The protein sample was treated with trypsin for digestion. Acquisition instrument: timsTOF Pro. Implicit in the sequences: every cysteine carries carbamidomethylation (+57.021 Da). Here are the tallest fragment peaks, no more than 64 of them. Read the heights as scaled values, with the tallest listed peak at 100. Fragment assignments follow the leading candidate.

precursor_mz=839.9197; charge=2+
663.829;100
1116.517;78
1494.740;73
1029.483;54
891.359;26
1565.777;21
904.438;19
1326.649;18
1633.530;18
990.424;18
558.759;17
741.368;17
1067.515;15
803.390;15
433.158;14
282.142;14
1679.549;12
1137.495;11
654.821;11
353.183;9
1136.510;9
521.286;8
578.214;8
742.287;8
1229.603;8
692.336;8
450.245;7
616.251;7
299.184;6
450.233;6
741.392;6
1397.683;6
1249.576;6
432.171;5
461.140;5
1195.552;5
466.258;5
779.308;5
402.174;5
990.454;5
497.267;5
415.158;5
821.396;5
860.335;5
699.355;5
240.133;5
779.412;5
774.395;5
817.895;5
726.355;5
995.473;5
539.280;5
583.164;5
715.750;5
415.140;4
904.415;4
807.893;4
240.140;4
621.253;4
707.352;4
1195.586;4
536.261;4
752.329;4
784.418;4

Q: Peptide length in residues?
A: 15 residues long.

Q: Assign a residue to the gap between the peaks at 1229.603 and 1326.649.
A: The residue matching the gap of 97.046 is proline (P), residue mass 97.053.

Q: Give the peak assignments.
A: 803.390 is y6, 1029.483 is y8 +PE, 1116.517 is y9 +S, 558.759 is y9^2+, 1229.603 is y10 +I, 1326.649 is y11 +P, 663.829 is y11^2+, 1397.683 is y12 +A, 699.355 is y12^2+, 1494.740 is y13 +P, 1565.777 is y14 +A, 282.142 is b3 +(ac)-AAP, 353.183 is b4 +A, 450.233 is b5 +P, 654.821 is y11-H2O^2+, 774.395 is y14-H2O^2+, 240.133 is internal APA, 742.287 is internal PEEQEE

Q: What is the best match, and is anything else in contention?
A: (ac)-AAPAPISPEEQEELR (prob. 0.99)

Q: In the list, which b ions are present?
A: b3, b4 and b5.

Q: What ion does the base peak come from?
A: At m/z 663.829 the ion is y11^2+, which denotes the last 11 residues (PISPEEQEELR), charge 2+.

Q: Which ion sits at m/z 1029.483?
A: Peak at m/z 1029.483, assigned y8: the last 8 residues (PEEQEELR), charge 1+.